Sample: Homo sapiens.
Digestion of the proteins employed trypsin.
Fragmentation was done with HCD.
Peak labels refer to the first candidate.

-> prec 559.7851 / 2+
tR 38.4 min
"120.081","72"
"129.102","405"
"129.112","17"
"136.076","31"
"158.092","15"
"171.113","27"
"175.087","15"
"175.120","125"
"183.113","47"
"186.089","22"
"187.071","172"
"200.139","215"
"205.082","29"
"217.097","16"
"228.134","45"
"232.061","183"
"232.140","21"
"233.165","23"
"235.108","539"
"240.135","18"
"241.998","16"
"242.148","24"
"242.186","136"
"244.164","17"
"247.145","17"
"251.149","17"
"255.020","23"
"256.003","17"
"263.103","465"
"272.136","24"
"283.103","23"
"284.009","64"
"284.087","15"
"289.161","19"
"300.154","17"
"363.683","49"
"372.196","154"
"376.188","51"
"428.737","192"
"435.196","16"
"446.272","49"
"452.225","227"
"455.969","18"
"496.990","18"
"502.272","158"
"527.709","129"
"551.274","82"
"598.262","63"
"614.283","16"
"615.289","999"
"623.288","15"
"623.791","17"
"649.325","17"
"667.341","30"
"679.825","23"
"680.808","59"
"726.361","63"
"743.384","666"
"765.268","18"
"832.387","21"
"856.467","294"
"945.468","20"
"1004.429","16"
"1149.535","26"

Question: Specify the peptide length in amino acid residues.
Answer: A total of 8 residues.

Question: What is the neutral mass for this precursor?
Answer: Mass (neutral) 1117.556 Da, computed as (m/z − 1.00728) × 2.

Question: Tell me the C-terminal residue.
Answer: Residue: arginine (R).

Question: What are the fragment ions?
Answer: 175.120: y1 +R, 289.161: y2 +N, 452.225: y3 +Y, 615.289: y4 +Y, 743.384: y5 +K, 372.196: y5^2, 856.467: y6 +L, 428.737: y6^2, 502.272: y7^2 +F, 263.103: b2 +DF, 376.188: b3 +L, 667.341: b5 +KY, 158.092: y1-NH3, 272.136: y2-NH3, 435.196: y3-NH3, 598.262: y4-NH3, 726.361: y5-NH3, 363.683: y5-NH3^2, 235.108: a2, 551.274: prec-NH3^2, 242.186: internal LK, 120.081: Imm-F, 129.112: Imm-R, 136.076: Imm-Y

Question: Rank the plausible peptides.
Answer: DFLKYYNR 0.99

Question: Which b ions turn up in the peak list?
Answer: b2, b3 and b5.

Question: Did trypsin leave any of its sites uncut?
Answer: 1 found, after K4.

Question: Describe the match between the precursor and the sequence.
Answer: The mass error is 0.0 ppm, as the calculated m/z is 559.7851.

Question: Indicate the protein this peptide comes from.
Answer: Rho guanine nucleotide exchange factor 25 (ARHGEF25, Q86VW2), residues 304 to 311.